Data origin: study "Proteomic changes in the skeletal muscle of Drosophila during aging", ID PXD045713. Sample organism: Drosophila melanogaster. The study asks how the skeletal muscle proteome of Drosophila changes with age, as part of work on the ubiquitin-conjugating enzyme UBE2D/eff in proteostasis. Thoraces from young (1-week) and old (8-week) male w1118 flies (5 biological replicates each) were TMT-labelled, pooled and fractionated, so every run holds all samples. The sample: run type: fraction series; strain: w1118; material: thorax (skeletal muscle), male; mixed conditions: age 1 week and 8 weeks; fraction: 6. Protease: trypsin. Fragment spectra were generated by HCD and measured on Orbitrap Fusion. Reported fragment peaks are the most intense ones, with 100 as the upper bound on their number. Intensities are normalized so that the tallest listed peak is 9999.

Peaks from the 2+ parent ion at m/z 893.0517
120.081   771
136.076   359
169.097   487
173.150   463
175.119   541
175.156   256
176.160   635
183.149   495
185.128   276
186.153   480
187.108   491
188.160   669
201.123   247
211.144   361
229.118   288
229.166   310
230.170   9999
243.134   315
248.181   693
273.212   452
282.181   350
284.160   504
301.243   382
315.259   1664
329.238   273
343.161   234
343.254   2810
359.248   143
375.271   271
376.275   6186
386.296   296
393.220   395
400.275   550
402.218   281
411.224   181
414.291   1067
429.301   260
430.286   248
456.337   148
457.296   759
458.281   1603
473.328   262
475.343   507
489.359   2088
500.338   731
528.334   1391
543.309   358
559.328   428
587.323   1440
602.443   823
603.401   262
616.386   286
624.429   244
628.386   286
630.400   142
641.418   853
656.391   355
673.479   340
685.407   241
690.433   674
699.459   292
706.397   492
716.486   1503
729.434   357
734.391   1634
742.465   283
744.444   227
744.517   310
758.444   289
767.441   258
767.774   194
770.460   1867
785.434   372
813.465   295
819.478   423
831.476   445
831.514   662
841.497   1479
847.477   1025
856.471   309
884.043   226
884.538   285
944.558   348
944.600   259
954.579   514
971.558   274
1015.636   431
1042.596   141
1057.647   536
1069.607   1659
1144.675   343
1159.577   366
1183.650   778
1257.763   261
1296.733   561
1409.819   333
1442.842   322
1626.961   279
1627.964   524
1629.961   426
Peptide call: (tmt)-LGGALEAIDNLIK(tmt)
Certainty: 99%
PTMs: a TMT 6/10/11-plex tag on the N-terminus and a TMT 6/10/11-plex tag on K13
Intensity explained: 60%
Bond coverage: 12 of 12
From protein: E3 ubiquitin-protein ligase MARCHF5 (March5, Q961R6)
Residues: 134-146
Residues the ladder does not order: none
Annotated peaks: y1 at 376.275, y2 at 489.359, y3 at 602.443, y4 at 716.486, y5 at 831.514, y6 at 944.600, y7 at 1015.636, y8 at 1144.675, y9 at 1257.763, y12 at 1442.842, b1 at 343.254, b2 at 400.275, b3 at 457.296, b4 at 528.334, b5 at 641.418, b6 at 770.460, b7 at 841.497, b8 at 954.579, b9 at 1069.607, b10 at 1183.650, b11 at 1296.733, b12 at 1409.819, y1-NH3 at 359.248, y4-NH3 at 699.459, y10-NH3^2 at 656.391, a1 at 315.259, a3 at 429.301, a4 at 500.338, a6 at 742.465, parent-H2O^2 at 884.043, parent-NH3^2 at 884.538, internal-AL at 185.128, internal-ID-CO at 201.123, internal-ID at 229.118, internal-LE at 243.134, internal-IDN at 343.161, cleaved tag at 230.170